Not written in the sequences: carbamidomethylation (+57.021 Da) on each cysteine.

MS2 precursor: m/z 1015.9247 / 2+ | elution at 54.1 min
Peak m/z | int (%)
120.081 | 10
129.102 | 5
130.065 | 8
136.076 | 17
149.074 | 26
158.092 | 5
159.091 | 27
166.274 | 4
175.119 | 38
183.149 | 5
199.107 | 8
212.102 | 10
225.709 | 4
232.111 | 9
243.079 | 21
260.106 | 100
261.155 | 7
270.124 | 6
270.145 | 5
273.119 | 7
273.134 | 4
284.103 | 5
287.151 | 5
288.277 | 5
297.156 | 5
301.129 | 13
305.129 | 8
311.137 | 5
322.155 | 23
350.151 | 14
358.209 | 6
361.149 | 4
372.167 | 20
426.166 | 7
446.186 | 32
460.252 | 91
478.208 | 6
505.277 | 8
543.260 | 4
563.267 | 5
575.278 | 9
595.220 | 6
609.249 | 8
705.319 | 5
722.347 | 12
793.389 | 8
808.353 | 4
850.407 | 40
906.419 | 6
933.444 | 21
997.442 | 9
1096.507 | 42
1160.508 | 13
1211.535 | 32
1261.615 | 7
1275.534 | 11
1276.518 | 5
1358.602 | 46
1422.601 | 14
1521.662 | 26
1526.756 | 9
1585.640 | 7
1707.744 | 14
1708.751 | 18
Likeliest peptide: MQWYFDYM[+15.9949]GAFDGLDR (0.99)
Calculated monoisotopic mass: 2029.8339 Da
Error: +0.5 ppm
Explained intensity: 76%
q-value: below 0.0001
Neutral mass: 2029.835 Da
Matched peaks: imm. F (120.081), imm. Y (136.076), y1-NH3 (158.092), imm. W (159.091), y1 (175.119), a2 (232.111), b2-NH3 (243.079), b2 (260.106), y2-NH3 (273.119), internal YF (311.137), internal WY-CO (322.155), internal WY (350.151), internal YFD (426.166), b3 (446.186), y4 (460.252), internal QWY (478.208), y5 (575.278), b4 (609.249), y6-NH3 (705.319), y6 (722.347), y7 (793.389), y8 (850.407), y9-CH4SO (933.444), y9 (997.442), y10-CH4SO (1096.507), y10 (1160.508), y11-CH4SO (1211.535), y11 (1275.534), y12-CH4SO (1358.602), y12 (1422.601), y13-CH4SO (1521.662), y14-CH4SO (1707.744), y14-CH4SO M+1 (1708.751)
Probable co-eluting peptide: NWAVWLHEYLVDFPNK, 2+, precursor 1016.01. Ions: y2 (261.155), b2 (301.129), y3 (358.209), b3 (372.167), y4 (505.277), y10 (1261.615)

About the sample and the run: organism=Prevotella intermedia ATCC 25611 = DSM 20706. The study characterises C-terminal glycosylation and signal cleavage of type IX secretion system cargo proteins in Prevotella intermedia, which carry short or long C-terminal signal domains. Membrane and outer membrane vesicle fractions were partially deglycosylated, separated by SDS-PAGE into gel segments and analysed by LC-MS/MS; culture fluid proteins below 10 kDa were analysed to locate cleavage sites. Digestion of the proteins employed trypsin. Instrument | Orbitrap Fusion Lumos.